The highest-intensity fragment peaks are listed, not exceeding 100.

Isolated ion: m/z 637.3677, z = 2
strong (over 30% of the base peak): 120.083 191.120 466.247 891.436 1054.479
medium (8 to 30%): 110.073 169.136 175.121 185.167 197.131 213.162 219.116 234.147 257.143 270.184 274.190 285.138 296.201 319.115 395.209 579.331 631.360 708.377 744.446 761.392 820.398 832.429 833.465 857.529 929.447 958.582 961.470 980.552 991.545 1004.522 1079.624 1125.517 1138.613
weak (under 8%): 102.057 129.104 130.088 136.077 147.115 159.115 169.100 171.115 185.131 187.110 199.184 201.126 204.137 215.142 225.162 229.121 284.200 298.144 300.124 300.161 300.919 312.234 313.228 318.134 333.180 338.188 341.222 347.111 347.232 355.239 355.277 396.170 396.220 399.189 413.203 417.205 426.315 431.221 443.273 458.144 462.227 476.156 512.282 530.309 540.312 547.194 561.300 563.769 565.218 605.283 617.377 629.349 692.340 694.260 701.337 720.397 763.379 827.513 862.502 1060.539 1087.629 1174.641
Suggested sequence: VSETLLTNLQR
Posterior probability: 0.90
Runners-up: none close
Elemental formula: C54H96N16O19; Bonds covered: 7 of 10; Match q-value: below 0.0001; Residues whose order the peaks leave open: V1-S2, N8-Q10
Matched peaks: 175.121 y1; 530.309 y4; 631.360 y5; 744.446 y6; 857.529 y7; 958.582 y8; 1087.629 y9; 187.110 b2; 417.205 b4; 169.100 b2-H2O; 298.144 b3-H2O; 399.189 b4-H2O; 512.282 b5-H2O; 159.115 a2; 102.057 imm(E)
Probably mixed in: VGIIAGAMVEEGK (2+), giving 147.115 y1; 204.137 y2; 270.184 b3; 333.180 y3; 462.227 y4; 692.340 y6; 763.379 y7; 820.398 y8; 891.436 y9; 1004.522 y10

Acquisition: The sample: material: bacterial cells; medium: meat simulation medium; time: exponential growth phase. Enzyme: trypsin. The instrument was Q Exactive HF-X, and the fragmentation method was HCD.